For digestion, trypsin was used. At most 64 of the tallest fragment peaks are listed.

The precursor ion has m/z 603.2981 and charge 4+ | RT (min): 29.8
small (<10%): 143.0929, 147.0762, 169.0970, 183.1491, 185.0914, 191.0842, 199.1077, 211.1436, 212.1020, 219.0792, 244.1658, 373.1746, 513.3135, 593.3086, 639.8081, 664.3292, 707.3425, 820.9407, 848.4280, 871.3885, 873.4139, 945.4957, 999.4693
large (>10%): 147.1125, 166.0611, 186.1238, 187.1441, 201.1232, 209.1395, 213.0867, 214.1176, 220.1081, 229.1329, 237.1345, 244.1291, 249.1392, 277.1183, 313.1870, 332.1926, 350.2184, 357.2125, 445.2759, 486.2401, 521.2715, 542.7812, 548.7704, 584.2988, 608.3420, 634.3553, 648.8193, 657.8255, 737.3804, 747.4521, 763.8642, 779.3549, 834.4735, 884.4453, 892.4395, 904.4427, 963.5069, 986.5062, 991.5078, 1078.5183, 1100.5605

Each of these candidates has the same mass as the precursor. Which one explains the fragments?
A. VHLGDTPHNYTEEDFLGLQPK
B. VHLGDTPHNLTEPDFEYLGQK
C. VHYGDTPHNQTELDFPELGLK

VHLGDTPHNLTEPDFEYLGQK (B).

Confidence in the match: confident
Labelled peaks:
147.1125 y(1)
332.1926 y(3)
445.2759 y(4)
608.3420 y(5)
737.3804 y(6)
884.4453 y(7)
999.4693 y(8)
548.7704 y(9)++
237.1345 b(2)
350.2184 b(3)
486.2401 b(9)++
542.7812 b(10)++
593.3086 b(11)++
657.8255 b(12)++
763.8642 b(14)++
1078.5183 y(9)-H2O
584.2988 b(11)-H2O++
648.8193 b(12)-H2O++
209.1395 a(2)
185.0914 int(PD-CO)
199.1077 int(TP)
213.0867 int(PD)
277.1183 int(FE)
Further peaks fit a co-eluting peptide: NVVLDEFGSPK, charge 2, m/z 602.81; its peaks: b(2) 214.1176, y(2) 244.1658, b(3) 313.1870, y(6) 664.3292, y(7) 779.3549, y(8) 892.4395, y(9) 991.5078